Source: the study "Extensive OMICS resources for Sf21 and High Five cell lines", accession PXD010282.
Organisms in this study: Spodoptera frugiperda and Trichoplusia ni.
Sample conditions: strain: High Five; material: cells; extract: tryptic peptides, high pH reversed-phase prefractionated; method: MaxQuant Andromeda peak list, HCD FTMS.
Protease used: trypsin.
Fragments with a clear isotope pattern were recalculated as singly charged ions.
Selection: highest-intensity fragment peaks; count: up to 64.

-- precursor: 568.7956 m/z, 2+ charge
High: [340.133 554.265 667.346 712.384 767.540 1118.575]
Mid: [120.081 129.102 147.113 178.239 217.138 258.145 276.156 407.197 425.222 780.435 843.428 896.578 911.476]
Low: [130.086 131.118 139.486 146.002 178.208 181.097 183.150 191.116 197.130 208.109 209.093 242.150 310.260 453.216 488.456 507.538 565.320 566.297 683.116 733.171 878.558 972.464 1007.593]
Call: QPMLLFMEK - very strong, 99%
PTMs: none; Chemical formula: C52H85N11O13S2; Monoisotopic mass: 1135.5770 Da; Share of listed intensity explained: 59%; Bond coverage: 7 of 8; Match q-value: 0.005; Measured neutral mass: 1135.577 Da; Stretches of unproven order: Q1-P2
Annotated peaks: 147.113 [y1] | 276.156 [y2] | 407.197 [y3] | 554.265 [y4] | 667.346 [y5] | 780.435 [y6] | 911.476 [y7] | 129.102 [y1-H2O] | 130.086 [y1-NH3] | 258.145 [y2-H2O] | 208.109 [b2-H2O] | 209.093 [b2-NH3] | 340.133 [b3-NH3] | 453.216 [b4-NH3] | 565.320 [b5-H2O] | 566.297 [b5-NH3] | 712.384 [b6-H2O] | 843.428 [b7-H2O] | 972.464 [b8-H2O] | 120.081 [immonium F]